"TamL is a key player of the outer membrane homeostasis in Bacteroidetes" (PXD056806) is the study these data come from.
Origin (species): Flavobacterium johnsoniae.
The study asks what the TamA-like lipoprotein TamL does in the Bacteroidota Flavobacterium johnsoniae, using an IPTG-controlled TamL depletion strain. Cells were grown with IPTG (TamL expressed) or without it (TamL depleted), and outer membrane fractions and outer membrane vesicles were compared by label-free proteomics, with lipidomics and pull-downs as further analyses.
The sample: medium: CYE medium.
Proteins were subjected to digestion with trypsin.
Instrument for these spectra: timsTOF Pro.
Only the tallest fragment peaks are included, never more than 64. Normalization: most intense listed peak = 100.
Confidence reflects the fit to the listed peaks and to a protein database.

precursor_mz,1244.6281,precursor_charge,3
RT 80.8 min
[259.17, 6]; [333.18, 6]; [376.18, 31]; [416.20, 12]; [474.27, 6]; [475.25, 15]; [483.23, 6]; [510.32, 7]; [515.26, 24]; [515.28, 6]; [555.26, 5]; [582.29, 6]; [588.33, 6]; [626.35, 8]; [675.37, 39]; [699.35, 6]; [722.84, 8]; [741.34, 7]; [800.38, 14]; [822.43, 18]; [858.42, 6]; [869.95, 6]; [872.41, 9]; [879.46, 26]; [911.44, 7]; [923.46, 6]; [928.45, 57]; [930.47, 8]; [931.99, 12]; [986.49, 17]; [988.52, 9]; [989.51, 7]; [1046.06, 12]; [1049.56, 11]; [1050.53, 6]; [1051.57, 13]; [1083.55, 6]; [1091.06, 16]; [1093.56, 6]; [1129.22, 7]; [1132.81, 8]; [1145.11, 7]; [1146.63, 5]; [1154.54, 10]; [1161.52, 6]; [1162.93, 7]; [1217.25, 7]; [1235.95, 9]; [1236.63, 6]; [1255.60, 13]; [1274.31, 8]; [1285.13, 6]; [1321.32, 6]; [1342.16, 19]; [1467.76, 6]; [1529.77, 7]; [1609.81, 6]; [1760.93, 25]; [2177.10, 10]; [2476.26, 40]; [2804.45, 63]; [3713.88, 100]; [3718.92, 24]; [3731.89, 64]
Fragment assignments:
- 376.18: y3 +NDK
- 475.25: y4 +V
- 588.33: y5 +L
- 675.37: y6 +S
- 822.43: y7 +F
- 879.46: y8 +G
- 1049.56: y10 +GL
- 1760.93: y17
- 988.52: y19++ +NT
- 1145.11: y22++ +LSL
- 2804.45: y27
- 416.20: b3 +TQW
- 515.26: b4 +V
- 800.38: b7 +GLD
- 928.45: b9 +GA
- 1154.54: b11 +PE
- 1255.60: b12 +T
- 555.26: b5-NH3
- 911.44: b9-NH3
- 3731.89: precursor
Call: TQWVGLDGAPETSTLSLNTPINSSNVGLGFSLVNDK
Estimated confidence: fairly high
Also possible: n/a
PTMs: none
Monoisotopic mass: 3730.8690 Da
Precursor mass error: -1.7 ppm
Intensity explained: 48%
Species: Flavobacterium johnsoniae
Residues whose order the peaks leave open: T1-W3, G5-D7, G8-A9, P10-E11, S13-T14, L15-L17, N18-T19, P20-V26, G27-L28, N34-K36